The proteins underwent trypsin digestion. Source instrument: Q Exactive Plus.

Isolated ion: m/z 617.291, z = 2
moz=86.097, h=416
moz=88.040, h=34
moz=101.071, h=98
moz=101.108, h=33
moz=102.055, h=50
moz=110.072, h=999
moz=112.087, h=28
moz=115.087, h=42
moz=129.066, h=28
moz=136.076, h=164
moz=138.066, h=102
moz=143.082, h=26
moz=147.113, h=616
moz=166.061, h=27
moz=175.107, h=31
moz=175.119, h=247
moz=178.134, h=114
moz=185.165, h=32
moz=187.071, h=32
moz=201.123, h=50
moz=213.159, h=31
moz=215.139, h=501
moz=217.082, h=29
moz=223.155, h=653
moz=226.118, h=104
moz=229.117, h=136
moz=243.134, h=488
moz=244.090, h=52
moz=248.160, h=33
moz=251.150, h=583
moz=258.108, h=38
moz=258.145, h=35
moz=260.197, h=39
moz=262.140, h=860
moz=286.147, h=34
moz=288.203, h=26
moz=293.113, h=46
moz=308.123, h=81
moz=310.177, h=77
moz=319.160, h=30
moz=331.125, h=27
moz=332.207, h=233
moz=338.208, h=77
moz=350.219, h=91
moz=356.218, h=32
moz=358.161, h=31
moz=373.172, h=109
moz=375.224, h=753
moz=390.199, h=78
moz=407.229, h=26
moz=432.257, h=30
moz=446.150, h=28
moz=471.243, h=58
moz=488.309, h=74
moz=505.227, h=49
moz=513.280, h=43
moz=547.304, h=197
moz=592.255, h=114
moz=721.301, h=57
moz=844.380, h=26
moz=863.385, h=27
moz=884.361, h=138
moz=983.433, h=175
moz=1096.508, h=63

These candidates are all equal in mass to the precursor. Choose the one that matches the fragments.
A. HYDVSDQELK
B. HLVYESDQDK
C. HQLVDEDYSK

Choice B, HLVYESDQDK.

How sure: high, 99%
Annotation:
- 86.10: imm L/I
- 88.04: imm D
- 101.07: imm Q
- 101.11: imm K
- 102.06: imm E
- 110.07: imm H
- 136.08: imm Y
- 147.11: y1+
- 185.17: internal LV-CO
- 213.16: internal LV
- 217.08: internal ES
- 223.16: a2+
- 244.09: internal DQ
- 251.15: b2+
- 262.14: y2+
- 293.11: internal YE
- 331.13: internal SDQ
- 332.21: b3-H2O+
- 350.22: b3+
- 373.17: y3-NH3+
- 390.20: y3+
- 446.15: internal SDQD
- 505.23: y4+
- 513.28: b4+
- 592.26: y5+
- 721.30: y6+
- 844.38: b7+
- 884.36: y7+
- 983.43: y8+
- 1096.51: y9+